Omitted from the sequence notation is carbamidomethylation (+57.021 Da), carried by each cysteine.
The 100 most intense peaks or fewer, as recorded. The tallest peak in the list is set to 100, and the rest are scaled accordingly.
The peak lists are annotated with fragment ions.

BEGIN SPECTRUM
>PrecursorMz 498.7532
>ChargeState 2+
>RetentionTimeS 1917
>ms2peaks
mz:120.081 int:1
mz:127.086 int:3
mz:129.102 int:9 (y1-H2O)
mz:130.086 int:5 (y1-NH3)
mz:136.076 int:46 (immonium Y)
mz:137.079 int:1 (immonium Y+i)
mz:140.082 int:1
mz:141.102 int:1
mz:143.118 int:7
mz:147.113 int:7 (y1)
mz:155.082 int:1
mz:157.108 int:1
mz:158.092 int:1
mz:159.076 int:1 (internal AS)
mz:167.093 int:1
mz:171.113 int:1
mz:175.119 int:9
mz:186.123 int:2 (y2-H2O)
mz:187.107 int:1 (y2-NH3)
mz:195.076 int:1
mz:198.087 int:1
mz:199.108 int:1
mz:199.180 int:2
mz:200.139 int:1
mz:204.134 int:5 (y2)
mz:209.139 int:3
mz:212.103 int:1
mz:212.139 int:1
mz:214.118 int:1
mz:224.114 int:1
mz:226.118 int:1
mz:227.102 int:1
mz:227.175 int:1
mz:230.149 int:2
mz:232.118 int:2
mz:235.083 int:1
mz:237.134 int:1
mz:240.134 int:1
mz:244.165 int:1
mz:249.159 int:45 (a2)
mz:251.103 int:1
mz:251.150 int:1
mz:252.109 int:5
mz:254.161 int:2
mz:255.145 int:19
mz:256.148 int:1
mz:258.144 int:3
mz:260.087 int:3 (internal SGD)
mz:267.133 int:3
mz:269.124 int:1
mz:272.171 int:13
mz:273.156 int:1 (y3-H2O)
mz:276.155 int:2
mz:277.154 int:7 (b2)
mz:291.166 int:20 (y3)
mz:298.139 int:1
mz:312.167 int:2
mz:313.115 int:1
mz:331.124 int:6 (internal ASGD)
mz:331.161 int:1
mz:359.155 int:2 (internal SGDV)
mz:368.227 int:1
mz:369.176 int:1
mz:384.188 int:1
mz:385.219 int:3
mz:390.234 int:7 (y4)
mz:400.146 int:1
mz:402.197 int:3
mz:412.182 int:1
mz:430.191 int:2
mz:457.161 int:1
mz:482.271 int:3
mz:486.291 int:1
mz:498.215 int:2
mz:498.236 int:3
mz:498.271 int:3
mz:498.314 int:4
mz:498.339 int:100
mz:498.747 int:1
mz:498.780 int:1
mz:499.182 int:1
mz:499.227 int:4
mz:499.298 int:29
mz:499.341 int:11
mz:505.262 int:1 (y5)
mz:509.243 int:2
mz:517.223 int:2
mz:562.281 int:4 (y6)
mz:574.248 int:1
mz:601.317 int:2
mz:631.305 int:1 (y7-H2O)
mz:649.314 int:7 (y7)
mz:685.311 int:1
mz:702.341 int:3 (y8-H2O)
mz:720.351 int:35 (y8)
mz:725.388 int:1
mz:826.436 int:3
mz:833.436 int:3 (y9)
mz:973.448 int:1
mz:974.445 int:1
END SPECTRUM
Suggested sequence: YIASGDVSGK
Probability correct: 0.99
Monoisotopic mass: 995.4924 Da | Intensity explained: 43% | Backbone bonds with an ion: 9 of 9 | Source protein: WD repeat-containing protein 1 (WDR1, O75083) | Position in protein: 72-81 | Protein's organism: Homo sapiens | Order not shown by the fragments: none

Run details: This sample is of Homo sapiens origin. Conditions of this sample: clinical group: histologically normal; time: fetal; material: brain; extract: basic reversed-phase peptide fractionation; method: basic reversed-phase fractionation, LTQ Orbitrap Elite; fraction: 21. Fragmentation technique: HCD.